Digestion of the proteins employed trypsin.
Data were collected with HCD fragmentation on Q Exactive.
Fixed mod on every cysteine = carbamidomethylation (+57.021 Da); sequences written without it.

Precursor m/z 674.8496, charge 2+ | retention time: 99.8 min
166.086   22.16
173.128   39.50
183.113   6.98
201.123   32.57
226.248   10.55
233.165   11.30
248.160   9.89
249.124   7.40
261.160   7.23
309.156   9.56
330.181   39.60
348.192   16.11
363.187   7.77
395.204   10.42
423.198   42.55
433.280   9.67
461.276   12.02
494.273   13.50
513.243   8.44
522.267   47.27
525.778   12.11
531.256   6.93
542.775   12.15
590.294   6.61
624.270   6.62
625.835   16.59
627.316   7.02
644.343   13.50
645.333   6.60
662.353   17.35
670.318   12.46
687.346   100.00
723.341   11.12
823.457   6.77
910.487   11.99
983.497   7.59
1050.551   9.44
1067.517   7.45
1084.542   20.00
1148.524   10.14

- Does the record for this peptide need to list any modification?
  No reportable modification.

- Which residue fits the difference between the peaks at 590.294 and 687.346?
  A residue mass of 97.053, that of proline (P), matches the observed gap of 97.052.

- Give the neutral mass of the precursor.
  From (m/z − 1.00728) × 2 we get 1347.685 Da.

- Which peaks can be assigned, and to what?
  166.086 = y1; 173.128 = a2; 183.113 = b2-H2O; 201.123 = b2; 233.165 = int. FI-CO; 249.124 = int. TF; 261.160 = int. FI; 309.156 = int. NPP; 330.181 = b3-H2O; 348.192 = b3; 423.198 = int. NPPN; 433.280 = a4; 461.276 = b4; 522.267 = int. PPNNV; 590.294 = y5; 644.343 = b6-H2O; 662.353 = b6; 670.318 = y6-NH3; 687.346 = y6; 983.497 = y9-H2O; 1067.517 = b10-NH3; 1084.542 = b10

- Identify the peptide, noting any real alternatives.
  VTFISNPPNNVF (high, 99%)

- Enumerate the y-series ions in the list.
  y1, y5 and y6.

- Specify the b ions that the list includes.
  b2, b3, b4, b6 and b10.

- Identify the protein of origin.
  Uncharacterized protein At2g04170 (At2g04170, Q9SHS6), residues 324 to 335 (not unique: other genes encoding it, 16).